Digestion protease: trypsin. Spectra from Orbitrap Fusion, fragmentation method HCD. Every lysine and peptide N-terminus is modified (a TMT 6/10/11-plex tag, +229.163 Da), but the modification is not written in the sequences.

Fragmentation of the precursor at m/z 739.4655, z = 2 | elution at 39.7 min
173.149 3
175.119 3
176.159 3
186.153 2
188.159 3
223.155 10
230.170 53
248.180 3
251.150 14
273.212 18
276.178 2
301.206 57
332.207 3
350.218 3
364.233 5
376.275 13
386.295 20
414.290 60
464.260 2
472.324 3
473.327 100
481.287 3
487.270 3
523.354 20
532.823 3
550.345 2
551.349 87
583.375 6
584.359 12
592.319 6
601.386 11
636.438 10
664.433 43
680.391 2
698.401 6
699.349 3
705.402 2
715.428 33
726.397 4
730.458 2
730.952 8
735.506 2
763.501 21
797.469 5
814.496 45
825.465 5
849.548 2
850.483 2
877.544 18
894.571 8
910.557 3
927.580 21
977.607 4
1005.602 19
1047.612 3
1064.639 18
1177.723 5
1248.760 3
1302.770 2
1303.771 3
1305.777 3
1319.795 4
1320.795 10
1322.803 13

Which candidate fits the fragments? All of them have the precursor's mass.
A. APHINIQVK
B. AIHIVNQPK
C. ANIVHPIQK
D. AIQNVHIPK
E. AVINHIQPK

Answer: B, AIHIVNQPK.

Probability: 99%
Ion assignments:
  473.327 y2
  551.349 b3
  414.290 b2
  301.206 b1
  230.170 tag ion
  814.496 y5
  664.433 b4
  715.428 y4
  927.580 y6
  763.501 b5
  523.354 a3
  386.295 a2
  1005.602 b7
  877.544 b6
  273.212 a1
  1064.639 y7
  251.150 internal IH
  376.275 y1
  584.359 y3-17
  601.386 y3
  636.438 a4
  223.155 internal IH-28
  730.952 prec-17^2
  583.375 y3-18
  698.401 y4-17
  364.233 internal IHI
  797.469 y5-17
  1177.723 y8
  977.607 a7
  1047.612 y7-17
  532.823 y7^2
  350.218 internal HIV
  910.557 y6-17
  735.506 a5
  464.260 internal HIVN
  849.548 a6
  730.458 prec-18^2